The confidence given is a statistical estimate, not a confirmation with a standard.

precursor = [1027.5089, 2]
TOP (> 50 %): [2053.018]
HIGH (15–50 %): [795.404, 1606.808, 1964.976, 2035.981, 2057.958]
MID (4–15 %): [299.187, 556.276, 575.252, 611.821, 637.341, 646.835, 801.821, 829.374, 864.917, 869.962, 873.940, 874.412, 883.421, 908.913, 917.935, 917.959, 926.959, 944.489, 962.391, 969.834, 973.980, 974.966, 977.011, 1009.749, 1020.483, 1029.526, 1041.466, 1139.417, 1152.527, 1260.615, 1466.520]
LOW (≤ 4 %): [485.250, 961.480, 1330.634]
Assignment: RAAGEAPAAPQVTAEDASASLA
Reliability: medium, 80%
Close rivals: something else - very low, 20%
Observed mass: 2053.003 Da
Matched peaks: 1330.63 (y14+); 299.19 (b3+); 485.25 (b5+); 556.28 (b6+); 795.40 (b9+); 1606.81 (b17+); 1964.98 (b21+); 637.34 (b14-H2O++); 873.94 (b19-H2O++); 874.41 (b19-NH3++); 917.94 (b20-NH3++); 973.98 (b21-H2O++)

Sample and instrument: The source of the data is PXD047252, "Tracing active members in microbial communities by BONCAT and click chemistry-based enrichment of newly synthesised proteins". The study's record names Saccharomyces cerevisiae and Escherichia coli str. K-12 substr. W3110. Experimental condition: extract: newly synthesised protein eluate (amino acid-blocked streptavidin beads). Enzyme: trypsin. Recorded on Bruker Daltonics timsTOF series.